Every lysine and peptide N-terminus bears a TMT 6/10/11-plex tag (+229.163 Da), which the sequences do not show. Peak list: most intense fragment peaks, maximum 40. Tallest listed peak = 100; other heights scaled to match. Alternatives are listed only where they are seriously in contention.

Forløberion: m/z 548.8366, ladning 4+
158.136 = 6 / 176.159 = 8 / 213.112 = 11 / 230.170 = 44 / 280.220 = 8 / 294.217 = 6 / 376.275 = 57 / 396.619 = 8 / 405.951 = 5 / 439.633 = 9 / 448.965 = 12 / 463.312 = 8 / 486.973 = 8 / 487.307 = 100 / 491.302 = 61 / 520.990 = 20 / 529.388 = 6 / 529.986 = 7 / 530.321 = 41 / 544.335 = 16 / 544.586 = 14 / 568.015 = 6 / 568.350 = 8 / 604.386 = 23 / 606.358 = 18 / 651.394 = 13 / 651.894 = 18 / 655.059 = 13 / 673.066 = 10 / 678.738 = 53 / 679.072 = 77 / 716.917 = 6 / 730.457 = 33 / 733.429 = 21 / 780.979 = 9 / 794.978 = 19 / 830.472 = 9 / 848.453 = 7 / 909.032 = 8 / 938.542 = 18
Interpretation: KLKGTEDELDK
Confidence in the match: fairly confident, 95%
Calculated mass: 2191.3235 Da
Mass error: -2.8 ppm
Share of listed intensity explained: 61%
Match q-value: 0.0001
Observed mass: 2191.317 Da
Order taken from the database: L2-K3, G4-T5
Interpreted peaks:
158.136 = 6 none / 176.159 = 8 none / 213.112 = 11 none / 230.170 = 44 whole tag / 280.220 = 8 none / 294.217 = 6 b1(2+) / 376.275 = 57 y1 / 396.619 = 8 none / 405.951 = 5 b5(3+) / 439.633 = 9 none / 448.965 = 12 b6(3+) / 463.312 = 8 none / 486.973 = 8 none / 487.307 = 100 b7(3+) / 491.302 = 61 y2 / 520.990 = 20 none / 529.388 = 6 b3(2+) / 529.986 = 7 none / 530.321 = 41 b8(3+) / 544.335 = 16 parent-H2O(4+) / 544.586 = 14 parent-NH3(4+) / 568.015 = 6 b9(3+) / 568.350 = 8 b9(3+) M+1 / 604.386 = 23 y3 / 606.358 = 18 b10(3+) / 651.394 = 13 none / 651.894 = 18 none / 655.059 = 13 none / 673.066 = 10 none / 678.738 = 53 none / 679.072 = 77 none / 716.917 = 6 none / 730.457 = 33 b7(2+) / 733.429 = 21 y4 / 780.979 = 9 none / 794.978 = 19 b8(2+) / 830.472 = 9 none / 848.453 = 7 y5 / 909.032 = 8 b10(2+) / 938.542 = 18 none

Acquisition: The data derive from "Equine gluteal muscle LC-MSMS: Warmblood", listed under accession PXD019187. This sample is of Equus caballus origin. Experimental condition: strain: Warmblood; material: gluteus medius muscle; mixed groups: myofibrillar myopathy and control horses in one TMT10 set; extract: RIPA buffer protein extract, tryptic peptides. For digestion, trypsin was used. Source instrument: Q Exactive HF.